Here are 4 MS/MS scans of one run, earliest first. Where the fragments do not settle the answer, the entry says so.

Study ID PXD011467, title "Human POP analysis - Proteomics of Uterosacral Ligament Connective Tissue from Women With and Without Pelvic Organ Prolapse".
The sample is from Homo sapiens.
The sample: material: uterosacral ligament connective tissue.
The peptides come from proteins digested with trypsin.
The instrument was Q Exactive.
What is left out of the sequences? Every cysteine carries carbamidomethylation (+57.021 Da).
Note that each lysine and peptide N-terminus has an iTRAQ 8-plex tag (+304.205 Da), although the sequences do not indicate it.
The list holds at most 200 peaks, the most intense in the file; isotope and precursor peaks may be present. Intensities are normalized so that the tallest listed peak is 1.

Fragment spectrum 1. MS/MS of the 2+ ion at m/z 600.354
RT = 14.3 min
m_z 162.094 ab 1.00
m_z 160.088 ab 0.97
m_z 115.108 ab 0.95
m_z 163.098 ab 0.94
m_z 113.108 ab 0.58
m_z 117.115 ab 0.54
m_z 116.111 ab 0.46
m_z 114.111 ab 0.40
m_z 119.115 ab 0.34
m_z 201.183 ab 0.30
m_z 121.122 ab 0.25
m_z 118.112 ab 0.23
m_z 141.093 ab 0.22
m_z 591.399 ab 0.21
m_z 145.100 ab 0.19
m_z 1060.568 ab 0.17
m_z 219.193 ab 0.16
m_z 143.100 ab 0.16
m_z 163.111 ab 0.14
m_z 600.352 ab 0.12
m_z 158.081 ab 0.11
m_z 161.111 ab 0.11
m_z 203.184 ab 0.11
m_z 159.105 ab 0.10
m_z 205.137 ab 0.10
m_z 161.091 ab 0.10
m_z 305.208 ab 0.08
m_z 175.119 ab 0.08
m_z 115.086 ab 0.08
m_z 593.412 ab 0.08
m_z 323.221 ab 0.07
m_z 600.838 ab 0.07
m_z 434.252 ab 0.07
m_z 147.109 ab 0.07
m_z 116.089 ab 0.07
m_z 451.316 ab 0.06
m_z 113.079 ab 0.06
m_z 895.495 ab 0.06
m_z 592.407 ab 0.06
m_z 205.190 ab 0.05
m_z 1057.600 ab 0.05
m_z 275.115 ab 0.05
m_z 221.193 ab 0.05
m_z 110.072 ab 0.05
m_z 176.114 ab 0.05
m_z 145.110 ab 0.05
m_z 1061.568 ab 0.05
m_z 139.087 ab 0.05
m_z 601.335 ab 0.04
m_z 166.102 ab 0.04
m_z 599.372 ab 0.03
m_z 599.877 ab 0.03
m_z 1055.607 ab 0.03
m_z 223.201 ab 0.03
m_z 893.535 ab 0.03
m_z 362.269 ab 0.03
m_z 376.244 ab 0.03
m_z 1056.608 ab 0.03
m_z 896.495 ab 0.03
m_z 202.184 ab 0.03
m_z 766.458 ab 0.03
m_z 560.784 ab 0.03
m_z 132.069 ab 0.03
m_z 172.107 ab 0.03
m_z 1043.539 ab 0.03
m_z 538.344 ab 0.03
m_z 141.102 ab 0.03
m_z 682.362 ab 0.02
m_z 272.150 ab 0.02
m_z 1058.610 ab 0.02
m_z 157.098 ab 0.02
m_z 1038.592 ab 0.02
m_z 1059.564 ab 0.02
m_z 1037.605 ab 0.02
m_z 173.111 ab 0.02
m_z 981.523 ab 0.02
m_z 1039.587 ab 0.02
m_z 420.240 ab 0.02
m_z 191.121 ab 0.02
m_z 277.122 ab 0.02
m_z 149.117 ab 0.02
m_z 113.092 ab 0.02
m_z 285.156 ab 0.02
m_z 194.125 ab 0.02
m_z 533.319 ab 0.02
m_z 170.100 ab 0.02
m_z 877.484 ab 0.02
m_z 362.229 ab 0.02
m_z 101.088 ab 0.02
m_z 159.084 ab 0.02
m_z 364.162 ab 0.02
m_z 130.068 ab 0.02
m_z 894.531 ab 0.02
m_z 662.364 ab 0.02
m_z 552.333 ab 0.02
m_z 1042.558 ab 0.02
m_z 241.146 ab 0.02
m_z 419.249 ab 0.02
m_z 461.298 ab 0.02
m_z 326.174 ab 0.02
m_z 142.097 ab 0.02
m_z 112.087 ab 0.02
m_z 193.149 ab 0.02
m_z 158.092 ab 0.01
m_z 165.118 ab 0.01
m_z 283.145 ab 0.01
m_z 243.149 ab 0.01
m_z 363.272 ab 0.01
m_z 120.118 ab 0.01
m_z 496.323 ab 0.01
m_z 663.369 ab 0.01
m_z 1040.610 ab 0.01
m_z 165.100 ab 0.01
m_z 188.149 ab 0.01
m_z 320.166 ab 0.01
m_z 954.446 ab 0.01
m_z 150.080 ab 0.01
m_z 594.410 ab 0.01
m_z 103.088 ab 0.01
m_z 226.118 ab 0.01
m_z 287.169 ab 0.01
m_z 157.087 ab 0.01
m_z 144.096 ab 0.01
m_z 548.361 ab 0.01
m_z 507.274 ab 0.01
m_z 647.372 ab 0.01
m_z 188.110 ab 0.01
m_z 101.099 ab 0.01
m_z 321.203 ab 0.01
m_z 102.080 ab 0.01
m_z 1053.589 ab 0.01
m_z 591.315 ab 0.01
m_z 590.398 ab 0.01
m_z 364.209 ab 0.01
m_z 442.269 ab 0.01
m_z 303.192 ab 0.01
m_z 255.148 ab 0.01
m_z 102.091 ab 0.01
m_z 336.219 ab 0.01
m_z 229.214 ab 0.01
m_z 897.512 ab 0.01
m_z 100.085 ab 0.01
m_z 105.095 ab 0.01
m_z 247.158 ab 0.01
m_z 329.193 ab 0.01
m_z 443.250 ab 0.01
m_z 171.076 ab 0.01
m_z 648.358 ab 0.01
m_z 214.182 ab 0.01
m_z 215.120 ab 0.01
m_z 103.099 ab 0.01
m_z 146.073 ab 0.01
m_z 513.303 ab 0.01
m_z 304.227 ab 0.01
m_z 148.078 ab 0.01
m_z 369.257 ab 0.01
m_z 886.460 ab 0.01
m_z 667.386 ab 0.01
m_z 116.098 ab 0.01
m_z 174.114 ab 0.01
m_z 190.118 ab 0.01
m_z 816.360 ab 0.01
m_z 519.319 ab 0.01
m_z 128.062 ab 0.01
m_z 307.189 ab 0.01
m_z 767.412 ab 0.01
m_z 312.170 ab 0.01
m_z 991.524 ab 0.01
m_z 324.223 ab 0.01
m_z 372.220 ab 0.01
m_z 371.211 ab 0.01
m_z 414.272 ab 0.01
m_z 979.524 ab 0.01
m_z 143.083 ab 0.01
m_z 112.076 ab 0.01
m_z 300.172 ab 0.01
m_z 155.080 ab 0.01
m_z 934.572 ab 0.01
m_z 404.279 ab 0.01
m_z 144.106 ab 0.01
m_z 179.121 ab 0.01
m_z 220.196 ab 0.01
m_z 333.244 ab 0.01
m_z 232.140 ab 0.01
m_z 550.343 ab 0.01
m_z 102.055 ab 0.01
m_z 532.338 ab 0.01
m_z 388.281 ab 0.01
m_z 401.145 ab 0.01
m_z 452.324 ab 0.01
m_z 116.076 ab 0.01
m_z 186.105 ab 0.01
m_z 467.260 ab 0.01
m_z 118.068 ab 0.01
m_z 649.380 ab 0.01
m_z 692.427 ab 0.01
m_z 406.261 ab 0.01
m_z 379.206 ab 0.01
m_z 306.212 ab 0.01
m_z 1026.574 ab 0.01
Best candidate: EVELHLR
Assignment confidence: 80%
Observed mass: 1198.693 Da
Peak labels:
mz,ion
115.11,reporter
113.11,reporter
117.12,reporter
116.11,reporter
114.11,reporter
119.12,reporter
121.12,reporter
118.11,reporter
600.35,parent++
175.12,y1+
434.25,b1+
110.07,immonium H
766.46,y6+
538.34,y4+
533.32,b2+
662.36,b3+
112.09,immonium R-NH3
158.09,y1-NH3+
120.12,reporter
663.37,b3+ isotope
513.30,b6++
667.39,y5+
102.06,immonium E
649.38,y5-H2O+
406.26,a1+

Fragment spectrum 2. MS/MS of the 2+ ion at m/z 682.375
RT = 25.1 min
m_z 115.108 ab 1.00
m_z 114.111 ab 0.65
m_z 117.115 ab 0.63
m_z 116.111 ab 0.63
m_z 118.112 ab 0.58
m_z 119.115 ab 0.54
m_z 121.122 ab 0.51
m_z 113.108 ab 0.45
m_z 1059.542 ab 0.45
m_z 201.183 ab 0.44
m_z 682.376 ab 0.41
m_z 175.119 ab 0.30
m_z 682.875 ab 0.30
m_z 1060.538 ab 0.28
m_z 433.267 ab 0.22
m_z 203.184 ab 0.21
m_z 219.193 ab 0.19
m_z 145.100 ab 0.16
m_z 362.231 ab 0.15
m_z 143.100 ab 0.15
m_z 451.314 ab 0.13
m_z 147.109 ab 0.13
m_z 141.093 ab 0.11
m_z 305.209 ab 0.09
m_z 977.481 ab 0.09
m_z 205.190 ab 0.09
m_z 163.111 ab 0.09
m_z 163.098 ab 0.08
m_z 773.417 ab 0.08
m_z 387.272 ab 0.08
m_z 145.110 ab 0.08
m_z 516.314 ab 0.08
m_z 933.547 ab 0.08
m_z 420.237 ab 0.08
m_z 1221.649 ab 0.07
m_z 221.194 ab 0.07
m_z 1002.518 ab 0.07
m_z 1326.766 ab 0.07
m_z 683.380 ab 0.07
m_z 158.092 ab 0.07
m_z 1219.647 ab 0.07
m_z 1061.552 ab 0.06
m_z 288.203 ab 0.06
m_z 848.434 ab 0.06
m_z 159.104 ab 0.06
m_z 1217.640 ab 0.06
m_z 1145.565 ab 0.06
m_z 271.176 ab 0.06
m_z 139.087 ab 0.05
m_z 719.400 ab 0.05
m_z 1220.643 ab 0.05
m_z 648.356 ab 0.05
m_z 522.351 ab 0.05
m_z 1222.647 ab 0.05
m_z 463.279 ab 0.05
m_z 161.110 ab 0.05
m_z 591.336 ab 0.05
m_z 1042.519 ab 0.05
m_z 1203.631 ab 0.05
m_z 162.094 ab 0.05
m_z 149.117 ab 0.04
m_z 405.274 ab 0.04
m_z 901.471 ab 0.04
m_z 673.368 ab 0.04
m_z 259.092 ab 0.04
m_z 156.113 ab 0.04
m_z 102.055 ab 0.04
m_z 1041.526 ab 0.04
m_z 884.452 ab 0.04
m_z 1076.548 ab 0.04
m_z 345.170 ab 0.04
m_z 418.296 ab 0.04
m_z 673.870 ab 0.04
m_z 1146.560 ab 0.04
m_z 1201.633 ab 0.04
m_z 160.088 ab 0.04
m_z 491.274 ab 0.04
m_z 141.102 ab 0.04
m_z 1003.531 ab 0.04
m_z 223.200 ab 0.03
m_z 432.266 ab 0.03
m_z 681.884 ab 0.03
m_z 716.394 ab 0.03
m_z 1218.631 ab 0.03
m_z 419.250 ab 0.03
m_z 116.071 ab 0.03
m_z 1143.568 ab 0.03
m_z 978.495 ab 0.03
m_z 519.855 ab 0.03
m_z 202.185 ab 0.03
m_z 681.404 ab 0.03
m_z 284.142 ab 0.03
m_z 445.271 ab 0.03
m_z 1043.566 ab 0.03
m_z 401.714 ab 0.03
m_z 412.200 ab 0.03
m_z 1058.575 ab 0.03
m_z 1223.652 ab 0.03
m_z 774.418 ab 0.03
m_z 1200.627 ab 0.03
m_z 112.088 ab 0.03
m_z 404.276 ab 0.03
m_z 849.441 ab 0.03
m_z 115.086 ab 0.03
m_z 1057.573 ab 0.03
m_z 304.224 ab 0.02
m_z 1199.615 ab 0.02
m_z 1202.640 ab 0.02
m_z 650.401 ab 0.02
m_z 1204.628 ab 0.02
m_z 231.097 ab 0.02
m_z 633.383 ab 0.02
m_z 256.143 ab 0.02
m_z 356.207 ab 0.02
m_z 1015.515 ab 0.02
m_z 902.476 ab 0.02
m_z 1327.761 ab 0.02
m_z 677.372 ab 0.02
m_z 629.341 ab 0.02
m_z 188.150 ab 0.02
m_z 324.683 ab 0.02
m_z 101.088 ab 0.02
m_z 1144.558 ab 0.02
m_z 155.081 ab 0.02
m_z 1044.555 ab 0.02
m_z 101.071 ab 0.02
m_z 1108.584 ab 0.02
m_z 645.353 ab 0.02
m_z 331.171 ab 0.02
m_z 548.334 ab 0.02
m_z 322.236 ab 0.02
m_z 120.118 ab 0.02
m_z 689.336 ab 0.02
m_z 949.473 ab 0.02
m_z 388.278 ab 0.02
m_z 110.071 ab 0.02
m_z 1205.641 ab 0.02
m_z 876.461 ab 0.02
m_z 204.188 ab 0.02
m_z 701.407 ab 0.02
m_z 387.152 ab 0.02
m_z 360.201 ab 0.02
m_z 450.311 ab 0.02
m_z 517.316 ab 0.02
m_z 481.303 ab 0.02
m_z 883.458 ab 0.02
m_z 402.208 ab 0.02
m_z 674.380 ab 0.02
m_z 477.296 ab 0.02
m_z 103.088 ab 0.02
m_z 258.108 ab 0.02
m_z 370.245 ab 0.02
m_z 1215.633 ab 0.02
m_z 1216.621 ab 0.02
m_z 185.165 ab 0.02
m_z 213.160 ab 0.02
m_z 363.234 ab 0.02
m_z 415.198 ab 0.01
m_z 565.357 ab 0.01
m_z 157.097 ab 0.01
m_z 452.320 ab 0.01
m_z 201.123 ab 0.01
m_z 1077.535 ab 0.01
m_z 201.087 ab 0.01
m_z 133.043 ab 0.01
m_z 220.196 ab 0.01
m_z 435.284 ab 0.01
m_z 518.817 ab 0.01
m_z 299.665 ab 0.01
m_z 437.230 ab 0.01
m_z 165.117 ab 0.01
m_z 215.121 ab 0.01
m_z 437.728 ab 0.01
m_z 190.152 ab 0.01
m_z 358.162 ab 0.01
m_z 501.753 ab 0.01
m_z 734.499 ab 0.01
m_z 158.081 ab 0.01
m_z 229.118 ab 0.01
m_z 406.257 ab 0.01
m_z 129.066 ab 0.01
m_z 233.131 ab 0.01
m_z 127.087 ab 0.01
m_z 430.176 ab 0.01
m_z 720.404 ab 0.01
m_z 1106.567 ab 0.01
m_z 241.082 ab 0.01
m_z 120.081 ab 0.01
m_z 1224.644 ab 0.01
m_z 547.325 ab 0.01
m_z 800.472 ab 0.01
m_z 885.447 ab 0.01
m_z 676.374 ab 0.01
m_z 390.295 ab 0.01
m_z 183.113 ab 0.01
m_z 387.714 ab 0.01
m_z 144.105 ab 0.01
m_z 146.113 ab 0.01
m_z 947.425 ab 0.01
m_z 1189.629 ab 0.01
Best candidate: GTQGAEEVLR
Assignment confidence: 99%
From protein: Plectin (PLEC, Q15149)
Observed mass: 1362.735 Da
Peak labels:
mz,ion
115.11,reporter
114.11,reporter
117.12,reporter
116.11,reporter
118.11,reporter
119.12,reporter
121.12,reporter
113.11,reporter
1059.54,b8-NH3+
682.38,parent++
175.12,y1+
682.88,parent++ isotope
1060.54,b8-NH3+ isotope
362.23,b1+
305.21,tag ion
977.48,b7+
773.42,y7+
387.27,y3+
516.31,y4+
1002.52,y9+
683.38,parent++ 2nd isotope
158.09,y1-NH3+
288.20,y2+
848.43,b6+
271.18,y2-NH3+
719.40,b5+
648.36,b4+
463.28,b2+
591.34,b3+
901.47,y8+
673.37,parent-H2O++
102.06,immonium E
884.45,y8-NH3+
1076.55,b8+
673.87,parent-H2O++ isotope
1003.53,y9+ isotope
716.39,y6+
445.27,b2-H2O+
774.42,y7+ isotope
112.09,immonium R-NH3
849.44,b6+ isotope
902.48,y8+ isotope
101.07,immonium Q
645.35,y5+
120.12,reporter
388.28,y3+ isotope
387.15,int GAEE
517.32,y4+ isotope
883.46,y8-H2O+
258.11,int GAE
370.25,y3-NH3+
363.23,b1+ isotope
435.28,a2+
358.16,int EEV
501.75,y9++
720.40,b5+ isotope
1189.63,b9+

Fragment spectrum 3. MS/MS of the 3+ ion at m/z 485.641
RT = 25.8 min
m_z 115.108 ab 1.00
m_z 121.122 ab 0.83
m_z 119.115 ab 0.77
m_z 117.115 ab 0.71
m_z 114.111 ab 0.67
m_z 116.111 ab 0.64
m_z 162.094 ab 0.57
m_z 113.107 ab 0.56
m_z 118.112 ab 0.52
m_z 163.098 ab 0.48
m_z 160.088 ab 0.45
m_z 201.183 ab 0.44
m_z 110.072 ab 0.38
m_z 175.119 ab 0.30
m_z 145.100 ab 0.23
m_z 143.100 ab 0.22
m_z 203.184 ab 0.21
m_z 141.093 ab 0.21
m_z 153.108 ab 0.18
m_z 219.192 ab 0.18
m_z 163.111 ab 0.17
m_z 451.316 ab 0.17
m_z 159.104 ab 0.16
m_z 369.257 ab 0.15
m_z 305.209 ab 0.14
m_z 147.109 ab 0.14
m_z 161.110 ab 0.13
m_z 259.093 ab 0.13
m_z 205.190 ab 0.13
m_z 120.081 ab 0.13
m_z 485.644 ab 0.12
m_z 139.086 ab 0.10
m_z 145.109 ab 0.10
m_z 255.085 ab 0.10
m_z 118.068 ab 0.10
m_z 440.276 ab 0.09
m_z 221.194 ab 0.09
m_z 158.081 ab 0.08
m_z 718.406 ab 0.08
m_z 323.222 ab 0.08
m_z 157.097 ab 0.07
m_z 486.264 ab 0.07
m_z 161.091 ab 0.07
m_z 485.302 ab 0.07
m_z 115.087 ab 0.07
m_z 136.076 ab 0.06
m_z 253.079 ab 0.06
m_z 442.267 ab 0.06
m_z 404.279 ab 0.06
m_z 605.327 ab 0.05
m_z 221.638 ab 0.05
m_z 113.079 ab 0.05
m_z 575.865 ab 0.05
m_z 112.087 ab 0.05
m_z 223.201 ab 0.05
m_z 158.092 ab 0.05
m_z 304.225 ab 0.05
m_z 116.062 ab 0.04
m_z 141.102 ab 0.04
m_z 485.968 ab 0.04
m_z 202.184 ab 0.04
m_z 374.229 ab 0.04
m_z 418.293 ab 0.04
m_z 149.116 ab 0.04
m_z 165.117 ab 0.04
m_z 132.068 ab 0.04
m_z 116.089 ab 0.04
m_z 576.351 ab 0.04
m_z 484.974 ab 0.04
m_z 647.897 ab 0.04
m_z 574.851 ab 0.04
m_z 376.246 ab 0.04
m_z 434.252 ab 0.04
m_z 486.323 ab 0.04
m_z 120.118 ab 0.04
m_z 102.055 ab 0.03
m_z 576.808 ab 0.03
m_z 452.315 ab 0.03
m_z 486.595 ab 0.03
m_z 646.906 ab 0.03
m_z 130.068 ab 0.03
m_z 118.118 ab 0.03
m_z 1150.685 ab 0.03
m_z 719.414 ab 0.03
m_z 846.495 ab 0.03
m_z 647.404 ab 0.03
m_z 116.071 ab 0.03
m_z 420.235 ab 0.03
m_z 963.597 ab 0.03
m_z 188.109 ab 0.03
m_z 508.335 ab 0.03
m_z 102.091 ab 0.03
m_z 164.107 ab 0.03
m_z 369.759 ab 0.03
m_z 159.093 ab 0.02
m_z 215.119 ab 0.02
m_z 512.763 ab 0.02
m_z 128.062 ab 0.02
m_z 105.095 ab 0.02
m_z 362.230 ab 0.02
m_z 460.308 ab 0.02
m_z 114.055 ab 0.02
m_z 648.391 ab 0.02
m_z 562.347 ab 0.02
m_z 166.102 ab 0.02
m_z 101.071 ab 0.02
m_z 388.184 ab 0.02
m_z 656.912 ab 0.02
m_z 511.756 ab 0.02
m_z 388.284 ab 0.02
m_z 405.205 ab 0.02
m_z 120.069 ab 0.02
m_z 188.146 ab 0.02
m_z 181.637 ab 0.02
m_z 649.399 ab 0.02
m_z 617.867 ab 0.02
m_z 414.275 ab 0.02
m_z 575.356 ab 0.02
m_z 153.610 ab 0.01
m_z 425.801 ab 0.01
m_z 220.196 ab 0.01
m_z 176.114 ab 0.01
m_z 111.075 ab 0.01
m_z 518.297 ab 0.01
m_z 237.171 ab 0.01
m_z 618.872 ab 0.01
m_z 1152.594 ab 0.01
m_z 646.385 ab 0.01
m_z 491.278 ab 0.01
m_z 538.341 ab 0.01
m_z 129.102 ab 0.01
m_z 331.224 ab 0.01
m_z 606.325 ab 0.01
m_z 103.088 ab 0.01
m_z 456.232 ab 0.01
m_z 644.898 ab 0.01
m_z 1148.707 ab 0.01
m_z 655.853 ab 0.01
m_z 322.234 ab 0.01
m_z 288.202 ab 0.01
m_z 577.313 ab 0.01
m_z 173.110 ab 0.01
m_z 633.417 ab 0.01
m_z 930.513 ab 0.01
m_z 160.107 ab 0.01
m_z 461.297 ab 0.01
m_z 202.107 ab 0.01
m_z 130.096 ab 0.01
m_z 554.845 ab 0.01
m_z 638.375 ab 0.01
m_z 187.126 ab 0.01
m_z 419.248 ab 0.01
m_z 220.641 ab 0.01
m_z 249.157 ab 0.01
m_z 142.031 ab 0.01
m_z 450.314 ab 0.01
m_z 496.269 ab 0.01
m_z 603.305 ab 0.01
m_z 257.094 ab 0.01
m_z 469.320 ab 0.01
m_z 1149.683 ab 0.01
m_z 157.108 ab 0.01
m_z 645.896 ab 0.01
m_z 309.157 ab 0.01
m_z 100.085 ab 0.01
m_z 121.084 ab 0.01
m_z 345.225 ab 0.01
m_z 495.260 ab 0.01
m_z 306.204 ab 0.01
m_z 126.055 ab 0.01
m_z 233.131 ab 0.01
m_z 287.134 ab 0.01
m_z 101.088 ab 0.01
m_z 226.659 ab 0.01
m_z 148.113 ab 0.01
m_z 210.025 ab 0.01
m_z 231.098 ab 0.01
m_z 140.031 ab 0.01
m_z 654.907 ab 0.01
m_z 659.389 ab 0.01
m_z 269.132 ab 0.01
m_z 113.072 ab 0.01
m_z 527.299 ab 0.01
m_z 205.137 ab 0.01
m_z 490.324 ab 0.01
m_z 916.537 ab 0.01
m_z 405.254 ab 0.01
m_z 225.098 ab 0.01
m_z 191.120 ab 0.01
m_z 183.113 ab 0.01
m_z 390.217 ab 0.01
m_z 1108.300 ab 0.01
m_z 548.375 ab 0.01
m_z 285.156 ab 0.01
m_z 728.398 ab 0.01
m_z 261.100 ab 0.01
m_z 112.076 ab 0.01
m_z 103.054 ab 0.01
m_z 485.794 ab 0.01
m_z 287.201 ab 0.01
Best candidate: KISITER
Assignment confidence: 90%
From protein: KN motif and ankyrin repeat domain-containing protein 2 (KANK2, Q63ZY3)
Observed mass: 1453.901 Da
Peak labels:
mz,ion
115.11,reporter
121.12,reporter
119.12,reporter
117.12,reporter
114.11,reporter
116.11,reporter
113.11,reporter
118.11,reporter
175.12,y1+
369.26,b1++
485.64,parent+++
718.41,y6+
605.33,y5+
112.09,immonium R-NH3
158.09,y1-NH3+
120.12,reporter
102.06,immonium E
118.12,reporter
719.41,y6+ isotope
369.76,b1++ isotope
460.31,b3-H2O++
388.18,y3-NH3+
405.21,y3+
425.80,b2++
518.30,y4+
606.33,y5+ isotope
469.32,b3++
157.11,y1-H2O+
287.13,y2-NH3+

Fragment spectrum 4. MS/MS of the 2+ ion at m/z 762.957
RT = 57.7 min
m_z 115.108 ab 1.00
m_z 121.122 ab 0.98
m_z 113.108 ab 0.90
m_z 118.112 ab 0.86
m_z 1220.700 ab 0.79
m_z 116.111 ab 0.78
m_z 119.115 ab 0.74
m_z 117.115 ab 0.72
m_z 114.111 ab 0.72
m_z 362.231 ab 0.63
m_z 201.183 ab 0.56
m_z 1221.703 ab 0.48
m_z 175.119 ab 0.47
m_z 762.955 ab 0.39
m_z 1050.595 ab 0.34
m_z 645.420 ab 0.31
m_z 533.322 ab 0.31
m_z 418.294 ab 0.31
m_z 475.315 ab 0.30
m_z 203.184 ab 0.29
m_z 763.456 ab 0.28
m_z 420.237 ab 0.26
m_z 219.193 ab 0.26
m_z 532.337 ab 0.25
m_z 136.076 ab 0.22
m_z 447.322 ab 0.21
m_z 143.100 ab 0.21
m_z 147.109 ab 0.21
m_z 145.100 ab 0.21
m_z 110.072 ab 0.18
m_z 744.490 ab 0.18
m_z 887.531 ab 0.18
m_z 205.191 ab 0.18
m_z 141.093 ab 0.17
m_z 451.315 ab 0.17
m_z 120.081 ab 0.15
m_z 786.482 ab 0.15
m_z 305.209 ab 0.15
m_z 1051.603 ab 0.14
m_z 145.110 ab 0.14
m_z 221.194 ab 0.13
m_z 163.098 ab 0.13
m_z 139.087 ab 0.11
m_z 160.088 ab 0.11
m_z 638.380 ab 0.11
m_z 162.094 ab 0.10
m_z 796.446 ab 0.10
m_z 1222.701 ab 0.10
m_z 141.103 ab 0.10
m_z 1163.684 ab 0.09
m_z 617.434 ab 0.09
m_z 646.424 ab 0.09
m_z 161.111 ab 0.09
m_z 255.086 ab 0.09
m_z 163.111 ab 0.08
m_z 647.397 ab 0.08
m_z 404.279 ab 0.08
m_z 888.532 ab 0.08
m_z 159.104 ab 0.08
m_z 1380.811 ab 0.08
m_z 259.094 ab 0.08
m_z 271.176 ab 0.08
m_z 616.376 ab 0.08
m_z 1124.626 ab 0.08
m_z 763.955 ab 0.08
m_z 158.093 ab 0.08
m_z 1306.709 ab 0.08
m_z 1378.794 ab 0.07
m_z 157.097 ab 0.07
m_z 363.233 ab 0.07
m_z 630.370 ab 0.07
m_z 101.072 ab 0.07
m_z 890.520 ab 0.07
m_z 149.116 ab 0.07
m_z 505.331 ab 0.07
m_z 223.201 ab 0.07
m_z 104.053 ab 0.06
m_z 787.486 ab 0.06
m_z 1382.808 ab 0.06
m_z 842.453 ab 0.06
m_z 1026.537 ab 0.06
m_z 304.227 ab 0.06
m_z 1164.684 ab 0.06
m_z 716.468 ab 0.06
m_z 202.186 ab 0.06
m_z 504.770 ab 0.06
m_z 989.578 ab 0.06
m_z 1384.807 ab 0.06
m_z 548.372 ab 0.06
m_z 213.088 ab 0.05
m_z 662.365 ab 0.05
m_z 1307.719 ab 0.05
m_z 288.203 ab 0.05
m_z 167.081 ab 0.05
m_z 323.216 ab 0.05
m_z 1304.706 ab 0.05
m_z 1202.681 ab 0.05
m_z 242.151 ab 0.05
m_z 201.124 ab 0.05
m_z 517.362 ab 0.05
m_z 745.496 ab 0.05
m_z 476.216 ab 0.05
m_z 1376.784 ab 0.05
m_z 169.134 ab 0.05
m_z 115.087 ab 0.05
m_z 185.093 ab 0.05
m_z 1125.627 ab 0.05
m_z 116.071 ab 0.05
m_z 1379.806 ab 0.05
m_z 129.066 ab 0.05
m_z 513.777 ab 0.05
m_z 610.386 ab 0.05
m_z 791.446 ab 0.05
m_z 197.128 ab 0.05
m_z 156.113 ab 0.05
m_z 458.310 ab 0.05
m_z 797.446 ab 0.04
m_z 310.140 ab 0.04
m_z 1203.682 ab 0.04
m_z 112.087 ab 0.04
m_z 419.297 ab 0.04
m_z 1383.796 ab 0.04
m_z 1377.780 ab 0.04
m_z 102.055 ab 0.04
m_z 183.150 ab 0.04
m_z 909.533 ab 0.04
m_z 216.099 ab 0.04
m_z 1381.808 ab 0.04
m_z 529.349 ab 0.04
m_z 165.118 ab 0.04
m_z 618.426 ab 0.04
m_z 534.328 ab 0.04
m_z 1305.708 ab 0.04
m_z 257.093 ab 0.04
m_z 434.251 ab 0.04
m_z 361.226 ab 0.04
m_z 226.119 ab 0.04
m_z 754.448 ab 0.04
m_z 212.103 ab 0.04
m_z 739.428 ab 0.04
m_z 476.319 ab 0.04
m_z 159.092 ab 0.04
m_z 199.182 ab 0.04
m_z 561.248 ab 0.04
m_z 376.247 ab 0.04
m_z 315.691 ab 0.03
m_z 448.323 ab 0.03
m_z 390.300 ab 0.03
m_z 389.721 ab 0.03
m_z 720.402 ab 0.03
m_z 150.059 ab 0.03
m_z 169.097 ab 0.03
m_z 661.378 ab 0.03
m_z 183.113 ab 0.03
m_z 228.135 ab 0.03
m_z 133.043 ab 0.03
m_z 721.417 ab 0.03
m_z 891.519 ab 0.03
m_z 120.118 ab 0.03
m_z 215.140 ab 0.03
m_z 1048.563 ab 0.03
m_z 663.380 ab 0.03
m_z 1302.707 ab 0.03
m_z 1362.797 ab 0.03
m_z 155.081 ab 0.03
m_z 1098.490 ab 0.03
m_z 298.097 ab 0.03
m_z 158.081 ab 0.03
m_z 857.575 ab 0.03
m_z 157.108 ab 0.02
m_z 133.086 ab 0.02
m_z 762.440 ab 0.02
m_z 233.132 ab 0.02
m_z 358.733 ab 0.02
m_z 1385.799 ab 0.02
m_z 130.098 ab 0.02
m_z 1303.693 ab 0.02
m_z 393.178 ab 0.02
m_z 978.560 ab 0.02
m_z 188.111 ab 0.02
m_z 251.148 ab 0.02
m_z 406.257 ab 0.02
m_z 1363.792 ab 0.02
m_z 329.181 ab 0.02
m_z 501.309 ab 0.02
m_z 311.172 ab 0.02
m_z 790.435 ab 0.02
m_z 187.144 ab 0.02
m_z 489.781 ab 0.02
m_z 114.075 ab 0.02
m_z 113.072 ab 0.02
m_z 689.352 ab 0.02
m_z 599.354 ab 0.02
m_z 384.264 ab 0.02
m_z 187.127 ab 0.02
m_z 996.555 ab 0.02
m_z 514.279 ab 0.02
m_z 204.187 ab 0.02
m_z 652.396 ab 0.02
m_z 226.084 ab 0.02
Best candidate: GIYTGLSAGLLR
Assignment confidence: 99%
From protein: Mitochondrial 2-oxoglutarate/malate carrier protein (SLC25A11, Q02978)
Observed mass: 1523.899 Da
Peak labels:
mz,ion
115.11,reporter
121.12,reporter
113.11,reporter
118.11,reporter
116.11,reporter
119.12,reporter
117.12,reporter
114.11,reporter
362.23,b1+
175.12,y1+
762.96,parent++
1050.60,y10+
475.32,b2+
763.46,parent++ isotope
136.08,immonium Y
447.32,a2+
887.53,y9+
786.48,y8+
1051.60,y10+ isotope
638.38,b3+
796.45,b5+
1163.68,y11+
888.53,y9+ isotope
271.18,y2-NH3+
616.38,y6+
1124.63,b9+
763.96,parent++ 2nd isotope
158.09,y1-NH3+
363.23,b1+ isotope
787.49,y8+ isotope
1164.68,y11+ isotope
288.20,y2+
242.15,int AGL
1125.63,b9+ isotope
610.39,a3+
458.31,y4+
797.45,b5+ isotope
112.09,immonium R-NH3
909.53,b6+
216.10,int SAG
529.35,y5+
754.45,parent-NH3++
739.43,b4+
476.32,b2+ isotope
448.32,a2+ isotope
721.42,b4-H2O+
120.12,reporter
157.11,y1-H2O+
978.56,b7-H2O+
329.18,int GLSA
599.35,y6-NH3+
384.26,y3-NH3+
996.56,b7+